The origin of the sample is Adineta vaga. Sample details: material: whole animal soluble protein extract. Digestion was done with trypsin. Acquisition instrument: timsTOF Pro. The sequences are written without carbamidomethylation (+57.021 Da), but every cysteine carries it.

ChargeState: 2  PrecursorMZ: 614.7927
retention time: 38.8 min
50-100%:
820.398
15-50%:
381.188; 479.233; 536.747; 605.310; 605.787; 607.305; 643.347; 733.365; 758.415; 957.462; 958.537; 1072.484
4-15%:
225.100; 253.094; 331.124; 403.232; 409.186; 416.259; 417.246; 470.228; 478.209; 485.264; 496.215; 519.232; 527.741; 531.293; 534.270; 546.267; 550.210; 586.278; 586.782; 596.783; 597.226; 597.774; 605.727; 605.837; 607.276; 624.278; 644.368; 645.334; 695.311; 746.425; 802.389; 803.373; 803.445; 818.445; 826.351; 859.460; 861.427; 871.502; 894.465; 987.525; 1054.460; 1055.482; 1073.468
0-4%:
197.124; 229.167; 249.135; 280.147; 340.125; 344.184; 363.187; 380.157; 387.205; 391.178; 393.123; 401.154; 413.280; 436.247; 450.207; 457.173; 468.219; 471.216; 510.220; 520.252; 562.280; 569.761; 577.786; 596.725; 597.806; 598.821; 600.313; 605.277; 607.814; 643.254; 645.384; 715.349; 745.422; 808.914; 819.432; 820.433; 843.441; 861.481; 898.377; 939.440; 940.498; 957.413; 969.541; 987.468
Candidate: GVDHSQAMLDR [0.99]
PTMs: none | Chemical formula: C49H81N17O18S | Error: +3.4 ppm | Backbone bonds with an ion: 10 of 10 | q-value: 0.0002 | Precursor neutral mass: 1227.571 Da | Peptide ends: one end was not made by the enzyme
Peak assignments: 225.100 [HS internal], 253.094 [DH internal], 340.125 [DHS internal], 381.188 [a4], 391.178 [b4-H2O], 403.232 [y3], 409.186 [b4], 468.219 [a5], 470.228 [b9++], 478.209 [b5-H2O], 479.233 [y8++], 496.215 [b5], 527.741 [b10++], 534.270 [y4], 536.747 [y9++], 586.278 [y10++], 586.782 [y10++ 13C], 605.310 [y5], 605.787 [precursor-H2O++], 624.278 [b6], 695.311 [b7], 715.349 [y6-H2O], 733.365 [y6], 802.389 [y7-H2O], 803.373 [y7-NH3], 820.398 [y7], 826.351 [b8], 939.440 [b9], 957.462 [y8], 1054.460 [b10], 1072.484 [y9]